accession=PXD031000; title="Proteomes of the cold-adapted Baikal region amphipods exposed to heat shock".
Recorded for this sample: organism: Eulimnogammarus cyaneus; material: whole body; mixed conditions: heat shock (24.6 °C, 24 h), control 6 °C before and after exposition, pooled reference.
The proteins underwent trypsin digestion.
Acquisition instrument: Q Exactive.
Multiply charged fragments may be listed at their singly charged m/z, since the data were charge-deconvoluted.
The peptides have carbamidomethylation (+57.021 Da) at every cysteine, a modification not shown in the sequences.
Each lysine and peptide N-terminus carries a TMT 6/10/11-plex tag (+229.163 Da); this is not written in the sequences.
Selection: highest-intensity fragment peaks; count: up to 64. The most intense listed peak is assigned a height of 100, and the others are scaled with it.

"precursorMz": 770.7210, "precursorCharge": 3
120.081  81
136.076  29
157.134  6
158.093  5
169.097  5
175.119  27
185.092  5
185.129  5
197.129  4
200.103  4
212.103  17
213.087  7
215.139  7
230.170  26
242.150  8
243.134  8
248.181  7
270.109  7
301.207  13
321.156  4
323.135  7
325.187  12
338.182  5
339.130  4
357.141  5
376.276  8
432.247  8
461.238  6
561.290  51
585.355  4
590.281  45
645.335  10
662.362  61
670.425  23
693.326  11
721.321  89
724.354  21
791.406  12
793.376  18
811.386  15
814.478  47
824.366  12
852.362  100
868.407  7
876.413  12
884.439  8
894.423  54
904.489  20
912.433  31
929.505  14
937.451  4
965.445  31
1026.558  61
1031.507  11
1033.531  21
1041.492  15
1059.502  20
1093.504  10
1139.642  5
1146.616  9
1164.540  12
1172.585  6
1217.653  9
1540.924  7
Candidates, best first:
1. ACEMMIQAIELEPNLYR, probability 99%
Modifications: only the fixed ones | Elemental formula: C97[13C]4H165N24[15N]O30S3 | Monoisotopic mass: 2309.1421 Da | Precursor error: -0.4 ppm | Cleavages seen: 14 of 16 | Precursor neutral mass: 2309.141 Da
Matched peaks: 136.08 [immonium Y] | 157.13 [int(AI-28)] | 158.09 [y1-17] | 175.12 [y1] | 185.13 [int(AI)] | 200.10 [int(QA)] | 212.10 [int(PN)] | 215.14 [int(IE-28)] | 230.17 [cleaved tag] | 242.15 [int(IQ)] | 243.13 [int(IE)] | 301.21 [b1] | 321.16 [y2-17] | 325.19 [int(PNL)] | 338.18 [y2] | 461.24 [b2] | 590.28 [b3] | 645.34 [y5-17] | 662.36 [y5] | 693.33 [a4] | 721.32 [b4] | 791.41 [y6] | 824.37 [a5] | 852.36 [b5] | 904.49 [y7] | 937.45 [a6] | 965.45 [b6] | 1033.53 [y8] | 1093.50 [b7] | 1146.62 [y9] | 1164.54 [b8] | 1217.65 [y10]